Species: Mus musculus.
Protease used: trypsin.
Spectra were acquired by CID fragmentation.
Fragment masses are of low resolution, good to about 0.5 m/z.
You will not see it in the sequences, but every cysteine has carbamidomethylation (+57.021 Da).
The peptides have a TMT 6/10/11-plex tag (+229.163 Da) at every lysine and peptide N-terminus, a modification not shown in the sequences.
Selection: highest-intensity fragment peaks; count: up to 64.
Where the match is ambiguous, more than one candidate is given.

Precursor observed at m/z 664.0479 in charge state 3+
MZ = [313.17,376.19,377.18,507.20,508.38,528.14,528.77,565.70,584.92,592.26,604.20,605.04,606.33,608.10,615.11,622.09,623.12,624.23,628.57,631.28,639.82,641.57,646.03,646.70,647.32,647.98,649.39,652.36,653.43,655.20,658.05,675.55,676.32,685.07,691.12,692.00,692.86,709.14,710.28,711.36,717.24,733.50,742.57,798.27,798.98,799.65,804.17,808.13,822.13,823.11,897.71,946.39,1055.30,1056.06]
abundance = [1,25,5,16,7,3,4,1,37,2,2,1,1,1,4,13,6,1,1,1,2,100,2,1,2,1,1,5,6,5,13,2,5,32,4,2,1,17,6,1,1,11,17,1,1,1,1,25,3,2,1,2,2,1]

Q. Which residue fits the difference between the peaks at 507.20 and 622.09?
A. The spacing of 114.89 matches aspartate (D), whose residue mass is 115.03.

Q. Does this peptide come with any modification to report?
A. Nope.

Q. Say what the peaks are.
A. 376.19 = y_1; 507.20 = y_2; 622.09 = y_3; 709.14 = y_4; 584.92 = b_8 2+; 641.57 = b_9 2+; 685.07 = b_10 2+; 742.57 = b_11 2+; 808.13 = b_12 2+; 691.12 = y_4-H2O; 733.50 = b_11-H2O 2+; 658.05 = p-H2O 3+; 377.18 = y_1 iso1; 508.38 = y_2 iso1; 623.12 = y_3 iso1; 692.00 = y_4-H2O iso1; 710.28 = y_4 iso1

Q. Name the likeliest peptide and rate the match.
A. VLNQLEELLSDMK (firm, 99%)

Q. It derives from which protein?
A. Chromodomain-helicase-DNA-binding protein 5 (Chd5, A2A8L1), residues 1858 to 1870 (not unique: other genes encoding it, 1).